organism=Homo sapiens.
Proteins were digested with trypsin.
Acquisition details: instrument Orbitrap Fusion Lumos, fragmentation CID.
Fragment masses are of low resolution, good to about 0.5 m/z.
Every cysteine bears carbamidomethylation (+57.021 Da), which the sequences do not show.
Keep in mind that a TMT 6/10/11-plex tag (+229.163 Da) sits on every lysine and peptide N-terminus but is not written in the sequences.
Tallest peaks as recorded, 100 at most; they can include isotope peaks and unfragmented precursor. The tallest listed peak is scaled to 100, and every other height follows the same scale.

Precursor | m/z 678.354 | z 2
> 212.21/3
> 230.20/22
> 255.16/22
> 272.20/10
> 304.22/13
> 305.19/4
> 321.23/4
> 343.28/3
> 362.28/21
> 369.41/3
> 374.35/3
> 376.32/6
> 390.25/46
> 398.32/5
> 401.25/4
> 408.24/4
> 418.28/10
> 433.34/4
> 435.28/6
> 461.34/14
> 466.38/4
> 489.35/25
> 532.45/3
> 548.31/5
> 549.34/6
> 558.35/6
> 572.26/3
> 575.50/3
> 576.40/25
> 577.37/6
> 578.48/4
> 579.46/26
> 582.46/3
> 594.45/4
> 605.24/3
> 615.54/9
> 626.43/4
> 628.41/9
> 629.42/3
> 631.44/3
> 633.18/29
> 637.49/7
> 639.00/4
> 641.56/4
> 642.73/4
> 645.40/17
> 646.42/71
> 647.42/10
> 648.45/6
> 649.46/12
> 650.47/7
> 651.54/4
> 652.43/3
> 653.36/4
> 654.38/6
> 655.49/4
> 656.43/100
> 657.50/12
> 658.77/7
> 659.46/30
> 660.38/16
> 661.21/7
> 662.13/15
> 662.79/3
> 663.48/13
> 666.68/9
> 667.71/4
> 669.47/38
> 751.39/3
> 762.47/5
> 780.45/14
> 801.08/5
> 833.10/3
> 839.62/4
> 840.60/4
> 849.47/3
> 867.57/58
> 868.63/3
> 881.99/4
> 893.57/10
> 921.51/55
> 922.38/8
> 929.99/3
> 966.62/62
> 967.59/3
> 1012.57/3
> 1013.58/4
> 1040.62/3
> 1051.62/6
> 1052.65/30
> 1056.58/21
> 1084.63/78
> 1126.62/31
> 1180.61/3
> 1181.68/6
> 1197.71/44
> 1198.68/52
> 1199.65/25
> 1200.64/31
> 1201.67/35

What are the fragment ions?
255.16 y2-NH3 | 272.20 y2 | 362.28 a1 | 390.25 b1 | 418.28 y3-NH3 | 435.28 y3 | 461.34 a2 | 489.35 b2 | 548.31 a3 | 558.35 b3-H2O | 576.40 b3 | 577.37 b3 isotope | 582.46 y4 | 649.46 a4 | 659.46 b4-H2O | 660.38 b4-H2O isotope | 669.47 precursor-H2O++ | 762.47 y6-H2O | 780.45 y6 | 849.47 y7-H2O | 867.57 y7 | 868.63 y7 isotope | 893.57 a6 | 921.51 b6 | 922.38 b6 isotope | 966.62 y8 | 967.59 y8 isotope | 1056.58 a7 | 1084.63 b7 | 1181.68 b8

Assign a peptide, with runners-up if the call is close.
CVSTPFYPR (prob. 0.99)